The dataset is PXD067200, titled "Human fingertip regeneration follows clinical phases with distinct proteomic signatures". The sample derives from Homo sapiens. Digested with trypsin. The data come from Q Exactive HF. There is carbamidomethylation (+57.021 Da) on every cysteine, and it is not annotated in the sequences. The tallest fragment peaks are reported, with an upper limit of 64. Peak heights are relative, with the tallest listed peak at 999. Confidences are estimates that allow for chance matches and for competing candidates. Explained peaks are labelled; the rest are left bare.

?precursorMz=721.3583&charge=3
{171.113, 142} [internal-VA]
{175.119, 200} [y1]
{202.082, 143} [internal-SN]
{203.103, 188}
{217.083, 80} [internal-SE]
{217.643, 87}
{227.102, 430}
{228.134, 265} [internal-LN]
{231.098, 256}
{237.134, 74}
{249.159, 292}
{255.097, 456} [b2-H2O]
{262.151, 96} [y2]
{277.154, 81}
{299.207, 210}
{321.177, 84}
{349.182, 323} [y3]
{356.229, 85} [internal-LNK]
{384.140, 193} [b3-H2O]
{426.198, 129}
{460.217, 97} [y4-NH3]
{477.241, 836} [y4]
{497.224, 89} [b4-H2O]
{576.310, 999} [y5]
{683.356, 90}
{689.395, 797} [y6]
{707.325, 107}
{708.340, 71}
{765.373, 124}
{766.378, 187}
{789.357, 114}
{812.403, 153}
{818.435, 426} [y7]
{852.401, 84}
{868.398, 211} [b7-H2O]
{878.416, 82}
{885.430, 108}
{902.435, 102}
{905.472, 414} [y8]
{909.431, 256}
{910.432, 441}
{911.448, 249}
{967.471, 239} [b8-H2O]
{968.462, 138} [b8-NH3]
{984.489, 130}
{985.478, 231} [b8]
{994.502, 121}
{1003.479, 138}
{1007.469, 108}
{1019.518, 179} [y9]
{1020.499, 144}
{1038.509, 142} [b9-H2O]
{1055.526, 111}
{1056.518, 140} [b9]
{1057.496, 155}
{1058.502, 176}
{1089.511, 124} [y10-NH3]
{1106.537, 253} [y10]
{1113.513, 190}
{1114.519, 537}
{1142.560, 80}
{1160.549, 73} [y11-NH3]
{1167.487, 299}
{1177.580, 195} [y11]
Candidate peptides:
1. (+42.01)-TEELNKEVASNSELVQSSR, 0.70
2. TEELNK(+42.01)EVASNSELVQSSR, 0.15
3. none of these, 0.15
The peaks do not settle the modification site.
From protein: Keratin, type I cytoskeletal 16 (KRT16, P08779)
Position in protein: 312-330
Protein's organism: Homo sapiens
Measured neutral mass: 2161.053 Da